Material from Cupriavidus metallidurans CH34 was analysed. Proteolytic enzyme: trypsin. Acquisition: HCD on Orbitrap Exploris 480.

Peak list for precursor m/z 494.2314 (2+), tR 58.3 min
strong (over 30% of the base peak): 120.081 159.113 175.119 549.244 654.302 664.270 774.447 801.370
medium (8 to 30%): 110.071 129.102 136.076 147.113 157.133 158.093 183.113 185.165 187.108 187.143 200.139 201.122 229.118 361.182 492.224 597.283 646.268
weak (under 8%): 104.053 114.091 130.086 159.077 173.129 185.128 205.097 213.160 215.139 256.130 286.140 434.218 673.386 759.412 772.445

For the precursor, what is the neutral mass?
986.448 Da, from (m/z − 1.00728) × 2.

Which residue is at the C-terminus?
R = arginine.

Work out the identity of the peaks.
175.12 -> y1+; 361.18 -> y3+; 492.22 -> y4+; 549.24 -> y5+; 664.27 -> y6+; 158.09 -> y1-NH3+; 183.11 -> a2+; 286.14 -> int IDG; 104.05 -> M immonium

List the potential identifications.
{"[-17.0265]-QVIDGMADR": "99%"}
Apparently also in the isolation window: SVFGYQMR [z=2] - 187.11 -> b2+; 434.22 -> y3+; 597.28 -> y4+; 654.30 -> y5+; 801.37 -> y6+